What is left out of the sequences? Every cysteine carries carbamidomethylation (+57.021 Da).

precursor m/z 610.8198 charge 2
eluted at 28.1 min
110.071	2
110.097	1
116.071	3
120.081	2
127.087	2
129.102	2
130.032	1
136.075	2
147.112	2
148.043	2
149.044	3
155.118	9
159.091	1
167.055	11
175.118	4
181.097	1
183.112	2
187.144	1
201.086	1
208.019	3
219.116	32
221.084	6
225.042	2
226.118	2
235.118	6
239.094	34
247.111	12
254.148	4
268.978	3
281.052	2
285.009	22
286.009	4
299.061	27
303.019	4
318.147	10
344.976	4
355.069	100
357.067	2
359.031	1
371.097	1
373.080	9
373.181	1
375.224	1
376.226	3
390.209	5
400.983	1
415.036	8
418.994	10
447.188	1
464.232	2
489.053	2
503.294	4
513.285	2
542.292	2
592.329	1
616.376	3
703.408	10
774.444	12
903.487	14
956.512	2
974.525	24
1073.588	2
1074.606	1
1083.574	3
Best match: M(+15.99)VAEASLLSQR
Chance of being right: 99%
Elemental formula: C50H89N15O18S
Explained intensity: 31%
Backbone bonds with an ion: 9 of 10
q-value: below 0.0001
Precursor neutral mass: 1219.625 Da
Stretches of unproven order: S9-Q10
Annotated peaks: a2 = 219.116, y9 = 974.525, y8 = 903.487, y7 = 774.444, b2 = 247.111, b3 = 318.147, y6 = 703.408, y3 = 390.209, y4 = 503.294, y1 = 175.118, b3-CH4SO = 254.148, y5 = 616.376, b2-CH4SO = 183.112, y10 = 1073.588, y9-H2O = 956.512, b4 = 447.188, y3-NH3 = 373.181

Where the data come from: Proteins were cut into peptides with trypsin. The measurements used Q Exactive as the mass spectrometer and HCD for fragmentation.